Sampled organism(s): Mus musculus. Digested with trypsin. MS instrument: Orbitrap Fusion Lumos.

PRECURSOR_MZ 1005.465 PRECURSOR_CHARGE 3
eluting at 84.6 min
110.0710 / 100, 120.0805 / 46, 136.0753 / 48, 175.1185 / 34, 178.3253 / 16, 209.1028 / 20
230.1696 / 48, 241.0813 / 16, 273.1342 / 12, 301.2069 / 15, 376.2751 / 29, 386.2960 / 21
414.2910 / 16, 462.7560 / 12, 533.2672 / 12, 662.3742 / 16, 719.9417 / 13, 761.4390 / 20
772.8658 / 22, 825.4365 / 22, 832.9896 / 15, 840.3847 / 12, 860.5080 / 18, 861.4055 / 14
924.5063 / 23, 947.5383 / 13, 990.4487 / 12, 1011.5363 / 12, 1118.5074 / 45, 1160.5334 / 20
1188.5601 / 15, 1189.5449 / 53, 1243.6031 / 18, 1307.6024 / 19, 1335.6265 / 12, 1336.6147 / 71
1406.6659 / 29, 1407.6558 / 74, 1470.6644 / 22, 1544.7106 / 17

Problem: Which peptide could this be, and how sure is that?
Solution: {"(tmt)-AIM(ox)TYVSC(mmts)FYHAFAGAEQAETAAN(deam)R": "90%"}

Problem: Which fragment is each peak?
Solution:
110.0710	H immonium
1407.6558	y14
1336.6147	y13
1189.5449	y12
230.1696	cleaved tag
136.0753	Y immonium
120.0805	F immonium
1118.5074	y11
175.1185	y1
1406.6659	b10-CH4SO
924.5063	b6
825.4365	b5
1470.6644	b10
386.2960	a2
761.4390	b5-CH4SO
1160.5334	b8
209.1028	internal HA
1307.6024	b9
860.5080	b6-CH4SO
1243.6031	b9-CH4SO
1544.7106	y15
662.3742	b4
414.2910	b2
301.2069	b1
861.4055	y8
947.5383	b7-CH4SO
1011.5363	b7
990.4487	y9
533.2672	y5

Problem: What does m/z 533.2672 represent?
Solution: Assignment for m/z 533.2672: y5, i.e. the last 5 residues (TAANR), charge 1+.